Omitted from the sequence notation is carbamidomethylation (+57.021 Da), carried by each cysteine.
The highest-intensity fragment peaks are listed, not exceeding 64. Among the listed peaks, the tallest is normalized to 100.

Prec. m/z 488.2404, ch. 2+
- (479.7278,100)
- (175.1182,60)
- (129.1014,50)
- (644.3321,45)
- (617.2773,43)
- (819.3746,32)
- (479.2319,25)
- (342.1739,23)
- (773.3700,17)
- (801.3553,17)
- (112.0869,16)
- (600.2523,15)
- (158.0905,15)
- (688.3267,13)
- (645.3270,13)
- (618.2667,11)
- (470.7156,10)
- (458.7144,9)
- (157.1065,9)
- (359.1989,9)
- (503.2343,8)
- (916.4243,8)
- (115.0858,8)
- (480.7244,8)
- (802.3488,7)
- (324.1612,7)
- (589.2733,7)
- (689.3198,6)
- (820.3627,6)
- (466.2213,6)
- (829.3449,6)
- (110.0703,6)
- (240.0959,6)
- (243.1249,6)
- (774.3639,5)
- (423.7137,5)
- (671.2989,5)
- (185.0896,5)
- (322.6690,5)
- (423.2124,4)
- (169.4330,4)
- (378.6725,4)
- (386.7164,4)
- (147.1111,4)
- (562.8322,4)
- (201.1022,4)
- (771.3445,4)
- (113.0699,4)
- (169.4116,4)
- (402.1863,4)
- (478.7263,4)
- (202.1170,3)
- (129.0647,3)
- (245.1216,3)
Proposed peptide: RMNTNPSR
Chance of being right: 99%
Precursor mass error: -5.5 ppm; Share of listed intensity explained: 58%; Bond coverage: 6 of 7; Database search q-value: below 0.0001
Ions assigned: 175.1182 [y1]; 359.1989 [y3]; 688.3267 [y6]; 819.3746 [y7]; 402.1863 [b3]; 503.2343 [b4]; 617.2773 [b5]; 801.3553 [b7]; 157.1065 [y1-H2O]; 158.0905 [y1-NH3]; 245.1216 [y2-NH3]; 342.1739 [y3-NH3]; 671.2989 [y6-NH3]; 802.3488 [y7-NH3]; 600.2523 [b5-NH3]; 479.2319 [p-H2O 2+]; 479.7278 [p-NH3 2+]; 185.0896 [int. PS]; 112.0869 [immonium R-NH3]

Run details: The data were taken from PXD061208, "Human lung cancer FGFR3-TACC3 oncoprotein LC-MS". Species of origin: Homo sapiens. The sample: strain: A549; material: cell lysate immunoprecipitate; extract: anti-FLAG immunoprecipitation. The digesting enzyme was trypsin. Note that the data were acquired on Orbitrap Exploris 480 with HCD fragmentation.